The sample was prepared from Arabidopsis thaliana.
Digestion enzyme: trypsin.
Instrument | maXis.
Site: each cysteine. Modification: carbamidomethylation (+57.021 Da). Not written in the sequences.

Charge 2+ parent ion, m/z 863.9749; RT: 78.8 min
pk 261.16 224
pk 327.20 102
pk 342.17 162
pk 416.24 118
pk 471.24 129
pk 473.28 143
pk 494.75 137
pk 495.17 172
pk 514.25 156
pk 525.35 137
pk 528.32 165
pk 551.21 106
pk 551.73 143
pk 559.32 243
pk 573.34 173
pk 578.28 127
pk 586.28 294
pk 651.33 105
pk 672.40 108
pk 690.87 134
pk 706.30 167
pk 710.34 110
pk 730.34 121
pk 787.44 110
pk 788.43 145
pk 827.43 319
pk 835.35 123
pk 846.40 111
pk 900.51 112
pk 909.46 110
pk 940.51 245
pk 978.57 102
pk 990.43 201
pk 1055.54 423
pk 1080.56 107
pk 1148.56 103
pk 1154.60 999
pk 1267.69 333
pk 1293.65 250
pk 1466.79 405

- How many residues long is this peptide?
  It has 14 residues.

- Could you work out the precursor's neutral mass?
  Evaluating 2 × (m/z − 1.00728) gives 1725.935 Da.

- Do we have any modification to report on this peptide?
  The answer is no.

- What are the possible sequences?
  LFAQLVDLLQFYEK - very strong

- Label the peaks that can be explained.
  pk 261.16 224 b2
pk 327.20 102 ?
pk 342.17 162 ?
pk 416.24 118 ?
pk 471.24 129 ?
pk 473.28 143 ?
pk 494.75 137 ?
pk 495.17 172 ?
pk 514.25 156 ?
pk 525.35 137 ?
pk 528.32 165 ?
pk 551.21 106 ?
pk 551.73 143 ?
pk 559.32 243 ?
pk 573.34 173 b5
pk 578.28 127 ?
pk 586.28 294 y4
pk 651.33 105 ?
pk 672.40 108 b6
pk 690.87 134 ?
pk 706.30 167 ?
pk 710.34 110 ?
pk 730.34 121 ?
pk 787.44 110 b7
pk 788.43 145 ?
pk 827.43 319 y6
pk 835.35 123 ?
pk 846.40 111 ?
pk 900.51 112 b8
pk 909.46 110 ?
pk 940.51 245 y7
pk 978.57 102 ?
pk 990.43 201 ?
pk 1055.54 423 y8
pk 1080.56 107 ?
pk 1148.56 103 ?
pk 1154.60 999 y9
pk 1267.69 333 y10
pk 1293.65 250 ?
pk 1466.79 405 y12

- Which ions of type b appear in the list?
  b2, b5, b6, b7 and b8.

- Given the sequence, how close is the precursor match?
  The mass error is +0.6 ppm, as the calculated m/z is 863.9744.

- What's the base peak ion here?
  Assignment for m/z 1154.60: y9, i.e. the last 9 residues (VDLLQFYEK), charge 1+.

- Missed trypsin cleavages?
  No missed sites.